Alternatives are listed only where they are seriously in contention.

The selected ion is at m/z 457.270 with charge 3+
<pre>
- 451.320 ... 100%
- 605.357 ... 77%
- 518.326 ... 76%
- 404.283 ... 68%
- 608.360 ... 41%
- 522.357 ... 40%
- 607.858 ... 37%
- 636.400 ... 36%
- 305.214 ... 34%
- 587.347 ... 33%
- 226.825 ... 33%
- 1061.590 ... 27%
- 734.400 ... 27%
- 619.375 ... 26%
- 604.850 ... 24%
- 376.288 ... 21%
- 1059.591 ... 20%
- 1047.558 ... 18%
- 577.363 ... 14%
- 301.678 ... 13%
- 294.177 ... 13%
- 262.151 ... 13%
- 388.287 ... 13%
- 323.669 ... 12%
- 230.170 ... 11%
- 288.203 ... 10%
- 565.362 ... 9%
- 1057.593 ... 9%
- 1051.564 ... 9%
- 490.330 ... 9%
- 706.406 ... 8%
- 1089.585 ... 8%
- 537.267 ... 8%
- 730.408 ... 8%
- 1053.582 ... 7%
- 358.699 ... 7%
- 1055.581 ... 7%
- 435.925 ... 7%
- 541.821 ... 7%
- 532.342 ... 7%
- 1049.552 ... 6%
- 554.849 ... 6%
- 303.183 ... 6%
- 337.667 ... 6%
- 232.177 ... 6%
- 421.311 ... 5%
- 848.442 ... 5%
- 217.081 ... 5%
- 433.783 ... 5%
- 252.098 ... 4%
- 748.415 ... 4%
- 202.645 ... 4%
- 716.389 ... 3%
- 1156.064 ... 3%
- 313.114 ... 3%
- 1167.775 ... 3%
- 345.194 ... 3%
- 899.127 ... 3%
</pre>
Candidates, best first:
1) (tmtpro)-VNSENAK(tmtpro) (99%)
Chemical formula: C46[13C]14H102N12[15N]4O19
Matched intensity: 57%
Backbone bonds with an ion: 6 of 6
From protein: Mcp protein (mcp, Q6MPC5)
Location: 276-282
Precursor neutral mass: 1368.788 Da
Order taken from the database: none
Ions assigned:
<pre>
- 451.320 ... 100% [y1+]
- 605.357 ... 77% [b3+]
- 518.326 ... 76% [b2+]
- 404.283 ... 68% [b1+]
- 608.360 ... 41% [?]
- 522.357 ... 40% [y2+]
- 607.858 ... 37% [?]
- 636.400 ... 36% [y3+]
- 305.214 ... 34% [cleaved tag]
- 587.347 ... 33% [b3-H2O+]
- 226.825 ... 33% [?]
- 1061.590 ... 27% [?]
- 734.400 ... 27% [b4+]
- 619.375 ... 26% [y3-NH3+]
- 604.850 ... 24% [?]
- 376.288 ... 21% [a1+]
- 1059.591 ... 20% [?]
- 1047.558 ... 18% [?]
- 577.363 ... 14% [a3+]
- 301.678 ... 13% [?]
- 294.177 ... 13% [?]
- 262.151 ... 13% [?]
- 388.287 ... 13% [?]
- 323.669 ... 12% [?]
- 230.170 ... 11% [?]
- 288.203 ... 10% [?]
- 565.362 ... 9% [?]
- 1057.593 ... 9% [?]
- 1051.564 ... 9% [?]
- 490.330 ... 9% [a2+]
- 706.406 ... 8% [a4+]
- 1089.585 ... 8% [?]
- 537.267 ... 8% [?]
- 730.408 ... 8% [?]
- 1053.582 ... 7% [?]
- 358.699 ... 7% [?]
- 1055.581 ... 7% [?]
- 435.925 ... 7% [?]
- 541.821 ... 7% [?]
- 532.342 ... 7% [?]
- 1049.552 ... 6% [?]
- 554.849 ... 6% [?]
- 303.183 ... 6% [?]
- 337.667 ... 6% [?]
- 232.177 ... 6% [?]
- 421.311 ... 5% [?]
- 848.442 ... 5% [b5+]
- 217.081 ... 5% [int SE]
- 433.783 ... 5% [?]
- 252.098 ... 4% [?]
- 748.415 ... 4% [y4-NH3+]
- 202.645 ... 4% [?]
- 716.389 ... 3% [b4-H2O+]
- 1156.064 ... 3% [?]
- 313.114 ... 3% [?]
- 1167.775 ... 3% [?]
- 345.194 ... 3% [?]
- 899.127 ... 3% [?]
</pre>

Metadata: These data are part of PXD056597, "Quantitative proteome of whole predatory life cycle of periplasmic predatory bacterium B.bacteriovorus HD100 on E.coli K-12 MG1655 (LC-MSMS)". The biological material was derived from Bdellovibrio bacteriovorus HD100. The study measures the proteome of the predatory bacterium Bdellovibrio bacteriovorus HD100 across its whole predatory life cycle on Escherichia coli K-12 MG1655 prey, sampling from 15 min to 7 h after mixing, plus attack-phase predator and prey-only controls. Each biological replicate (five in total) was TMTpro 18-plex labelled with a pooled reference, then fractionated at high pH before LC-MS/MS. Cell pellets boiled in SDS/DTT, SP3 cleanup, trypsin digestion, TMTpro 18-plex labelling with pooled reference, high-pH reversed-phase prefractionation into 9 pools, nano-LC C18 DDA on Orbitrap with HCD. Sample conditions: strain: HD100 and K-12 MG1655; material: cell pellet; genotype: wild type; medium: Ca/HEPES buffer. The digesting enzyme was trypsin. MS used: Orbitrap Fusion Lumos.